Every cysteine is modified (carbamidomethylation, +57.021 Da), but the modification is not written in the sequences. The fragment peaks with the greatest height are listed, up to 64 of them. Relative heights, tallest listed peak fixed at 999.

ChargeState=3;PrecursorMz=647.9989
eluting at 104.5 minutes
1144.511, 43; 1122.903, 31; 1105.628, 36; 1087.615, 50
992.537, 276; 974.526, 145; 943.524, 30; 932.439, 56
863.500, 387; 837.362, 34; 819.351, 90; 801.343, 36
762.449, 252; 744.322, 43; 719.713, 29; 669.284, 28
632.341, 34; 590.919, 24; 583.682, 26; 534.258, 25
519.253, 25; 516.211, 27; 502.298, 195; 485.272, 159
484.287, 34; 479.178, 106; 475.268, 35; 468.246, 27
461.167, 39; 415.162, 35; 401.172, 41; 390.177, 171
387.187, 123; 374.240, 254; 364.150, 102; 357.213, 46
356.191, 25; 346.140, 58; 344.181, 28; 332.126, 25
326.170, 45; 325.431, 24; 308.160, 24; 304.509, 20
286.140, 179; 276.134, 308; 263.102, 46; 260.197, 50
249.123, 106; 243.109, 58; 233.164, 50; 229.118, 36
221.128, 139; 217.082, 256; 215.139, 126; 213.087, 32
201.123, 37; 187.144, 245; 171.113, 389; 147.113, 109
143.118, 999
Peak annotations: 143.118 is a2; 147.113 is y1; 171.113 is b2; 187.144 is internal TL-CO; 201.123 is internal LD-CO; 215.139 is internal TL; 217.082 is internal DT; 221.128 is internal TF-CO; 229.118 is internal LD; 243.109 is internal QN; 249.123 is internal TF; 260.197 is y2; 263.102 is internal FD; 276.134 is internal FQ; 286.140 is b3; 326.170 is internal TLE-H2O; 344.181 is internal TLE; 346.140 is internal DTF-H2O; 356.191 is internal QNL; 357.213 is y3-NH3; 364.150 is internal DTF; 374.240 is y3; 387.187 is b4; 390.177 is internal FQN; 479.178 is internal DTFD; 484.287 is y4-H2O; 485.272 is y4-NH3; 502.298 is y4; 534.258 is b5; 632.341 is y5-NH3; 762.449 is y6; 819.351 is b8-H2O; 837.362 is b8; 863.500 is y7; 932.439 is b9-H2O; 974.526 is y8-H2O; 992.537 is y8; 1087.615 is y9-H2O; 1105.628 is y9
Match: GLDTFDSTLETIFQNLK, confident
Modified residues: none
Elemental formula: C87H136N20O30
Monoisotopic mass: 1940.9731 Da
Error: +0.9 ppm
Cleavages seen: 12 of 16
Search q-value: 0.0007

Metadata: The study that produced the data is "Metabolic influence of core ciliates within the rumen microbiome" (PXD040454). The sample derives from Capra hircus. Sample details: material: rumen fluid. Peptides were produced with trypsin as the protease. Mass spectrometer used: Q Exactive HF.